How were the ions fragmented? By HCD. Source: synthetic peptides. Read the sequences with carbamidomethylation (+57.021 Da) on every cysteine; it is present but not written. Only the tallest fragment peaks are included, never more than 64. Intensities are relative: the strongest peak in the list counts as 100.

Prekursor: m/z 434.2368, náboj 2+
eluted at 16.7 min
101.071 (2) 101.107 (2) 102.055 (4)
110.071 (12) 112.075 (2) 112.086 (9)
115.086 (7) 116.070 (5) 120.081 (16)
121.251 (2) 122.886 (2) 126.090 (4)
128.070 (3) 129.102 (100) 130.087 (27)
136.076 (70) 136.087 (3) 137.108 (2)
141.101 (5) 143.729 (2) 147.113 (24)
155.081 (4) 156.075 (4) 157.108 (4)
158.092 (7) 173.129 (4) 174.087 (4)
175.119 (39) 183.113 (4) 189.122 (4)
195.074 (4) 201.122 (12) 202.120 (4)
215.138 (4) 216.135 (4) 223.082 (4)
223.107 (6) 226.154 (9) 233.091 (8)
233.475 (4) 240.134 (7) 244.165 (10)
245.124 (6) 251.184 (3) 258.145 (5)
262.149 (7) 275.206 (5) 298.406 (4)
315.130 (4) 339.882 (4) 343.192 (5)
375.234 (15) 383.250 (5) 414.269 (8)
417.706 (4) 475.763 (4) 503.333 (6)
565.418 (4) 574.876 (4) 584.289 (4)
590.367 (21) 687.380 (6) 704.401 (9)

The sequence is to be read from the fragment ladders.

Precursor m/z 434.2368 at 2+ works out to 866.459 Da neutral mass.

y series from the C-terminal end, starting value H2O + H+ (19.018):
y1 175.119: +156.101 = R
y2 262.149: +87.030 = S
y3 375.234: +113.085 = L/I
y4 503.333: +128.099 = K
y5 590.367: +87.034 = S
y6 704.401: +114.034 = N
Intact peptide (MH+) less the final y ion: 163.07 = Y

The peptide comes out as YNSKLSR, calculated mass 866.461 Da. Telling L from I takes more than these masses.

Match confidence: 0.99
Peak assignments:
mz,ion
136.076,imm. Y
175.119,y(1)
590.367,y(5)
375.234,y(3)
112.086,imm. R-NH3
704.401,y(6)
262.149,y(2)
158.092,y(1)-NH3
245.124,y(2)-NH3
503.333,y(4)
687.380,y(6)-NH3
157.108,y(1)-H2O
101.107,imm. K